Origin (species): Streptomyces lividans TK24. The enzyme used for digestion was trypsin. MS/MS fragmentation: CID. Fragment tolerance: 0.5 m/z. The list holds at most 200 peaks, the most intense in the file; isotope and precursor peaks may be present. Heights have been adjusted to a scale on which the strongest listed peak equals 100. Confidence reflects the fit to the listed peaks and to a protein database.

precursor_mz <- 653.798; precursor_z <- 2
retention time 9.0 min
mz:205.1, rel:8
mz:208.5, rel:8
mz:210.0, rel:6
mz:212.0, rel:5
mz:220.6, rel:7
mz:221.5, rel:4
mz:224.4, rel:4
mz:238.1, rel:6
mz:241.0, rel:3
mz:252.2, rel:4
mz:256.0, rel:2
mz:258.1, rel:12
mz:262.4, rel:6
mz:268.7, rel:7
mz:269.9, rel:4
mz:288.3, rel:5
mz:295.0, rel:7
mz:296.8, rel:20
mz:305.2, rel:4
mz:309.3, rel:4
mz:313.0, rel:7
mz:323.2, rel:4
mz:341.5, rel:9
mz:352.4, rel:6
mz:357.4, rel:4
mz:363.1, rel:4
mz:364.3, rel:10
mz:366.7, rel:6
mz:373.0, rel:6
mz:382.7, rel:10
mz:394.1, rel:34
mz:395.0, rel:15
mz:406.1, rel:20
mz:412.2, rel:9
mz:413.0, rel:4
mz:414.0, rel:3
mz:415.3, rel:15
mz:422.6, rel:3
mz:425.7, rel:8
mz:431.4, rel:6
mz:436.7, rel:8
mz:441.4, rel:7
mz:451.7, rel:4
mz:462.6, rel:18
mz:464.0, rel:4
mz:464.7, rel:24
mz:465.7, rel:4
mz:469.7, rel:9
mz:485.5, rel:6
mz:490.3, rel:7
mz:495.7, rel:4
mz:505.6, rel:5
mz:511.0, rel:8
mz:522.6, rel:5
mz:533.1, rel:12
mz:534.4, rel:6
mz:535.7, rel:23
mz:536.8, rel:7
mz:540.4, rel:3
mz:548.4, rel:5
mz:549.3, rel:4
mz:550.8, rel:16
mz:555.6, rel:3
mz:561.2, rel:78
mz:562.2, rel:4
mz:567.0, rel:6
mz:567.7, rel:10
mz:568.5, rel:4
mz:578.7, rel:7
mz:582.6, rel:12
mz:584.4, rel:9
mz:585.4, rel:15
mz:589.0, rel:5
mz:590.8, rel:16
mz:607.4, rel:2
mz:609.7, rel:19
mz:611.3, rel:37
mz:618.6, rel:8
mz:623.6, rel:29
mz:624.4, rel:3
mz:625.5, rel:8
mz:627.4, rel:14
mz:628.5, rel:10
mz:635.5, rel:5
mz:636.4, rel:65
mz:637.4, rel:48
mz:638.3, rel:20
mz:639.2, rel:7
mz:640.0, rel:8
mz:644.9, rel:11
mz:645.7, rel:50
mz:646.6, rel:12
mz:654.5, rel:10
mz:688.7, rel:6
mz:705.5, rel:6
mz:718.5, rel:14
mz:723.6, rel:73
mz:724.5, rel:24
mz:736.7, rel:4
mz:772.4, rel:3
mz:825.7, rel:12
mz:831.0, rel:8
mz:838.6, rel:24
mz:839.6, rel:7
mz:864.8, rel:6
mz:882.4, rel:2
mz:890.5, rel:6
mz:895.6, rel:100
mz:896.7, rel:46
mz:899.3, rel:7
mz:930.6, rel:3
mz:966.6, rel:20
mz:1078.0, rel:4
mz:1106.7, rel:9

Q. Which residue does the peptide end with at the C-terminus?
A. Residue: arginine (R).

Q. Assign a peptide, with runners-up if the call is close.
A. ADGPAGDSTATTSR
Assignment confidence: very strong
Runners-up: none

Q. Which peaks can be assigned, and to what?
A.
  895.6 y9
  561.2 y12(2+)
  723.6 y7
  636.4 y6
  896.7 y9 iso1
  724.5 y7 iso1
  838.6 y8
  464.7 y4
  966.6 y10
  644.9 precursor-H2O(2+)
  341.5 b4
  584.4 b7
  412.2 b5
  839.6 y8 iso1
  441.4 a6
  705.5 y7-H2O
  262.4 y2
  465.7 y4 iso1
  772.4 b9

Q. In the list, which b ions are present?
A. b4, b5, b7 and b9.